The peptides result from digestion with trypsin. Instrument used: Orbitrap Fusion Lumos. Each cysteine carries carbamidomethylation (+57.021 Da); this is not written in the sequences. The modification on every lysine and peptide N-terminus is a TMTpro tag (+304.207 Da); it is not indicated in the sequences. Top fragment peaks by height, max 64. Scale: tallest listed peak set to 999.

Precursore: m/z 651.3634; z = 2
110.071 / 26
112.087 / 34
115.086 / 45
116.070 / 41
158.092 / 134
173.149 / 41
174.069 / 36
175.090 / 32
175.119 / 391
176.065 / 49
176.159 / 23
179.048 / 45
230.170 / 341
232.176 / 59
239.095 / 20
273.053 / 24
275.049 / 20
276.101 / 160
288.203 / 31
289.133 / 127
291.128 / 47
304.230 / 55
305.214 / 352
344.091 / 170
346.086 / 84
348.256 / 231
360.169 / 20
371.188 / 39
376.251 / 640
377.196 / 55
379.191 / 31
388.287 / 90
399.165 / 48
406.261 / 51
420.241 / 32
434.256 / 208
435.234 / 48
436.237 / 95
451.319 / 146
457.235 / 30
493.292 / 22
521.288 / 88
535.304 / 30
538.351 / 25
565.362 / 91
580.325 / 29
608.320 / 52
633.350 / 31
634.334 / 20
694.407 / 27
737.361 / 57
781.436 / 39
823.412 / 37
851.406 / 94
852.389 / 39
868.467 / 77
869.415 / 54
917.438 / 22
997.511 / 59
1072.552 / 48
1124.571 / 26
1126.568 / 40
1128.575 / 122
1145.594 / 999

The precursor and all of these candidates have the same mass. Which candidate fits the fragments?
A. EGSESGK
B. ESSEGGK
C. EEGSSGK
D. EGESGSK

Answer B: ESSEGGK.

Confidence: 98%
Peak labels: 305.214 tag ion, 434.256 b(1), 451.319 y(1), 851.406 b(6), 565.362 y(3), 521.288 b(2), 868.467 y(6), 737.361 b(4), 608.320 b(3), 406.261 a(1), 781.436 y(5), 823.412 a(6), 580.325 a(3), 694.407 y(4), 493.292 a(2)